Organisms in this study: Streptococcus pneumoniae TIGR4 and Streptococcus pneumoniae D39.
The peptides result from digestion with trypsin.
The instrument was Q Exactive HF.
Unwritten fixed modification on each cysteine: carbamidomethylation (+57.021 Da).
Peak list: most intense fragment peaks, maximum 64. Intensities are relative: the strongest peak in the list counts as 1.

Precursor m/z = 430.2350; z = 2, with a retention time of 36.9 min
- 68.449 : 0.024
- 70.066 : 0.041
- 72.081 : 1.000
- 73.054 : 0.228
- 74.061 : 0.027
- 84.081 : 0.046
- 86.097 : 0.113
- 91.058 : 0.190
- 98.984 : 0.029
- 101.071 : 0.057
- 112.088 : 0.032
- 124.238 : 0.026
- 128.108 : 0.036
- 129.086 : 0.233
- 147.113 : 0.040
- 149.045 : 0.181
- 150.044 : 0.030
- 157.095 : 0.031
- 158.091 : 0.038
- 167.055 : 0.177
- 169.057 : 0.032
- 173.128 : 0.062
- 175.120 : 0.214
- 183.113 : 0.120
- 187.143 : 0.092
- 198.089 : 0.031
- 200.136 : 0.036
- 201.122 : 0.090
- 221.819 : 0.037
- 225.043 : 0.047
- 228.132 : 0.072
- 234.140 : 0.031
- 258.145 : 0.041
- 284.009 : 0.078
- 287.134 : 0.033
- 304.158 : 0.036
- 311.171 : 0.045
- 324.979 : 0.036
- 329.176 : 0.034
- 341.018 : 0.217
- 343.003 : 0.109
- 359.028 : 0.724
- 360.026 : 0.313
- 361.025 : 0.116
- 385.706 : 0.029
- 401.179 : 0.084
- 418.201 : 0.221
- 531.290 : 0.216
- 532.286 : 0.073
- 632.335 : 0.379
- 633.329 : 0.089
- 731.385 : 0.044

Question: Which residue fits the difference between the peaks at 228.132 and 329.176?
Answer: They sit 101.044 apart, and that matches threonine (T) (residue mass 101.048).

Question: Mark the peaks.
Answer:
175.120 y1 +R
304.158 y2 +E
418.201 y3 +N
531.290 y4 +L
632.335 y5 +T
731.385 y6 +V
228.132 b3 +AGV
329.176 b4 +T
158.091 y1-NH3
287.134 y2-NH3
401.179 y3-NH3
385.706 y7-H2O^2+
311.171 b4-H2O
101.071 a2
200.136 a3
157.095 int(GV)
173.128 int(VT-CO)
183.113 int(VT-H2O)
201.122 int(VT)
258.145 int(GVT)
72.081 immonium V
86.097 immonium L/I
112.088 immonium R-NH3

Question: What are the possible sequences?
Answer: AGVTLNER
Posterior probability: 0.99
Also possible: nothing close